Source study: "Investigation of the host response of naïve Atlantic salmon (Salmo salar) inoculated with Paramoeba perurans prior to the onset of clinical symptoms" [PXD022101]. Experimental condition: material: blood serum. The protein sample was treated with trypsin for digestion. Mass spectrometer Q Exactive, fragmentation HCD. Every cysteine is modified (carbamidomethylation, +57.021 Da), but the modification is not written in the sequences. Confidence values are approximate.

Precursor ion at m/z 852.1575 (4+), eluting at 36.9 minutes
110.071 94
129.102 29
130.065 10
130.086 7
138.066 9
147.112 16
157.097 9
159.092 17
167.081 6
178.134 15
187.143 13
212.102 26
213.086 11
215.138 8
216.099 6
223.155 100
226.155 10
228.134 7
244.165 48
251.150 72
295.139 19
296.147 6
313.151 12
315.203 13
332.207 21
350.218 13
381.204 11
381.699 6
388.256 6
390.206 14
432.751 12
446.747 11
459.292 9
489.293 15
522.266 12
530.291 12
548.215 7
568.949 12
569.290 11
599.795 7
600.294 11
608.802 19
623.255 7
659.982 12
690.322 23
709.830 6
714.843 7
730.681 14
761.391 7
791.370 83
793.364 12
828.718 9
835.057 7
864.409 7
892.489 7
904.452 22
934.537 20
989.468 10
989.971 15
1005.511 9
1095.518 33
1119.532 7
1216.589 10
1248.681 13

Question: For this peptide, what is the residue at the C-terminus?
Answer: Lysine, symbol K.

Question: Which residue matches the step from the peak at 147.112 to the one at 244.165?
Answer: The spacing comes out at 97.053. That corresponds to proline (P), residue mass 97.053.

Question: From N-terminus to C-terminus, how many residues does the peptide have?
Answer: Length: 30 residues.

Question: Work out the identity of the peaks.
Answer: 147.112 y1 +K, 244.165 y2 +P, 315.203 y3 +A, 530.291 y5 +SQ, 690.322 y6 +C, 791.370 y7 +T, 904.452 y8 +I, 1005.511 y9 +T, 1216.589 y11 +PN, 608.802 y11++, 714.843 y13++ +PD, 251.150 b2 +HI, 350.218 b3 +V, 522.266 b5 +GD, 390.206 b7++ +KE, 892.489 b8 +I, 446.747 b8++, 568.949 b15+++, 989.468 b17++ +WS, 659.982 b17+++, 1095.518 b19++ +PD, 730.681 b19+++, 129.102 y1-H2O, 130.086 y1-NH3, 226.155 y2-H2O, 599.795 y11-H2O++, 600.294 y11-NH3++, 332.207 b3-H2O, 761.391 b7-H2O, 381.204 b7-H2O++, 223.155 a2, 187.143 int TI-CO, 212.102 int PN, 213.086 int PD, 215.138 int TI, 216.099 int NT, 295.139 int PNT-H2O, 313.151 int PNT, 110.071 imm H, 159.092 imm W, 989.971 b17++ 13C

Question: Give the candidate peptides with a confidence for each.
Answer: {"HIVGDKEIICDSSLHWSPDPNTITCSQAPK": 0.99}
Probably mixed in: GVATQSNIYQIAALQK (2+, m/z 852.97): 157.097 b2, 228.134 b3, 388.256 y3, 459.292 y4, 934.537 y8